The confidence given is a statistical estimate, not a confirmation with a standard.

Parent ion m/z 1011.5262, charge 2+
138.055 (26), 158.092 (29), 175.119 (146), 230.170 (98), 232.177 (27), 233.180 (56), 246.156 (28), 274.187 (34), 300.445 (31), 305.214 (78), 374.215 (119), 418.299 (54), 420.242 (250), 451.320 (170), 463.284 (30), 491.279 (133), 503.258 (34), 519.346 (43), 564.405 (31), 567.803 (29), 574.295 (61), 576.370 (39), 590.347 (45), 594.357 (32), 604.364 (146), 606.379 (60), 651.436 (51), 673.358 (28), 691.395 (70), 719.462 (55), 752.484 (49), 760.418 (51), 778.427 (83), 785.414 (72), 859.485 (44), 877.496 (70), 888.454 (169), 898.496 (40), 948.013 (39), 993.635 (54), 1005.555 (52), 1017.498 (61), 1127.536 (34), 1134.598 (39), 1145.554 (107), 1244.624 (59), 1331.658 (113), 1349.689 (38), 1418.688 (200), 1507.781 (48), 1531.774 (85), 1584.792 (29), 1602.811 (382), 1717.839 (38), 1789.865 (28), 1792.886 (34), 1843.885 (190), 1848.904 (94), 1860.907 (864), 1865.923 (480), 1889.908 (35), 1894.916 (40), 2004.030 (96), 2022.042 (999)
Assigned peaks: 175.119 is y1, 246.156 is y2, 374.215 is y3, 503.258 is y4, 574.295 is y5, 673.358 is y6, 888.454 is y8, 1017.498 is y9, 1145.554 is y10, 1244.624 is y11, 1331.658 is y12, 1418.688 is y13, 1531.774 is y14, 1602.811 is y15, 420.242 is b1, 491.279 is b2, 604.364 is b3, 691.395 is b4, 778.427 is b5, 877.496 is b6, 1005.555 is b7, 1134.598 is b8, 1349.689 is b10, 158.092 is y1-NH3, 1127.536 is y10-H2O, 1584.792 is y15-H2O, 760.418 is b5-H2O, 859.485 is b6-H2O, 463.284 is a2, 576.370 is a3, 2022.042 is precursor, 305.214 is cleaved tag
Rank 1: (+304.21)-DALSSVQESQVAQ(+0.98)QAR
Est. probability: 0.95
Mods: a TMTpro tag on the N-terminus and deamidation on Q13; Elemental formula: C77[13C]7H141N23[15N]2O32; Monoisotopic mass: 2021.0350 Da; Mass error: +1.4 ppm; Matched intensity: 56%; Cleavages seen: 14 of 15; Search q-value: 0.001; Taxon: Homo sapiens; Neutral mass: 2021.038 Da; Order not shown by the fragments: S9-Q10

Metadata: The sample was taken from Homo sapiens. Cleaved with trypsin. Data were collected on Q Exactive HF-X. Peaks come from MaxQuant's processed lists, in which most multiply charged fragments are given as 1+.